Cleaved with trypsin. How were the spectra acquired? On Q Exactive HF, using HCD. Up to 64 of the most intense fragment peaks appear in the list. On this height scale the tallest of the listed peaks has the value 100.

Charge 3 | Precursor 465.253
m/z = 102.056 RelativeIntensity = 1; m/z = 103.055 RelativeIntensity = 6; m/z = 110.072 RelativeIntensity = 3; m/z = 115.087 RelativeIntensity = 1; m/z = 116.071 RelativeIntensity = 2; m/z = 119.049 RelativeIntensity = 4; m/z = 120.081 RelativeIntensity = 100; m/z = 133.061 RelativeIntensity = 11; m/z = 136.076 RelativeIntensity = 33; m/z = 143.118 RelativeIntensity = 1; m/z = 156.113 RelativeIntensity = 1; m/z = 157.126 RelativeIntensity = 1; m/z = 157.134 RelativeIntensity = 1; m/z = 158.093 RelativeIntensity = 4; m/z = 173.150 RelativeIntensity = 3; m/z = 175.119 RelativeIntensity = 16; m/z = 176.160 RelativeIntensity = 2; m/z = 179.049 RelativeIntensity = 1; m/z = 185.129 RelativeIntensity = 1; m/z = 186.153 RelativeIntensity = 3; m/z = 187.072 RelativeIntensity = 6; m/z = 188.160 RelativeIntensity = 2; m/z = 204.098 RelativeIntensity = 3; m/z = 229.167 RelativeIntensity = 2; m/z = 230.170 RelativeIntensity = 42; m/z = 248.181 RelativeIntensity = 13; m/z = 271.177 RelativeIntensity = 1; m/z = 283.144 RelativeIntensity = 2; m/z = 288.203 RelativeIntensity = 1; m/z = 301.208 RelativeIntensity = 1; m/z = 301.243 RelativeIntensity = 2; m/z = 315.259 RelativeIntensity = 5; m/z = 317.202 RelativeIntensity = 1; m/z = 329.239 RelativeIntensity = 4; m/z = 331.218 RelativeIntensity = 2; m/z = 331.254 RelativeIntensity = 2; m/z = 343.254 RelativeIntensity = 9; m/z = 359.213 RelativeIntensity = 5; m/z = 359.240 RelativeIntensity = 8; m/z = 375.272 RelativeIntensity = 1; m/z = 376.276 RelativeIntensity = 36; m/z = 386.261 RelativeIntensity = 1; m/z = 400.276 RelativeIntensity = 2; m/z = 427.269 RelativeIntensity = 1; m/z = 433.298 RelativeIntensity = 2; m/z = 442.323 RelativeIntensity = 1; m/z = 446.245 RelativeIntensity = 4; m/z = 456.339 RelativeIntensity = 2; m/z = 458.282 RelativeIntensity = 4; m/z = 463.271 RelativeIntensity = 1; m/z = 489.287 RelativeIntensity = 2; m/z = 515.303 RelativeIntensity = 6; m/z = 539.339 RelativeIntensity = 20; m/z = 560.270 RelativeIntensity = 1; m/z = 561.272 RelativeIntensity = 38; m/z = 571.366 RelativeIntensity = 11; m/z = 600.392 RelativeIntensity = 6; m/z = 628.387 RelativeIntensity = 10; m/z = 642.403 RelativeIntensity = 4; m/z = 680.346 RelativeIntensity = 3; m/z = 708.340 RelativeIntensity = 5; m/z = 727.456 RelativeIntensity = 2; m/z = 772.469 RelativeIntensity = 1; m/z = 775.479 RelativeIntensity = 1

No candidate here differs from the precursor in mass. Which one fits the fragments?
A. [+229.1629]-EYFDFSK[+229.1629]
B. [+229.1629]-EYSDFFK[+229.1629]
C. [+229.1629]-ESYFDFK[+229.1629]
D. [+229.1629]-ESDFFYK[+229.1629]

D - [+229.1629]-ESDFFYK[+229.1629].

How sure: very high
Assigned peaks: imm(E) at 102.056, imm(F) at 120.081, imm(Y) at 136.076, tag ion at 230.170, a1 at 331.218, b1 at 359.213, y1 at 376.276, b2 at 446.245, y2 at 539.339, b3 at 561.272, a4 at 680.346, b4 at 708.340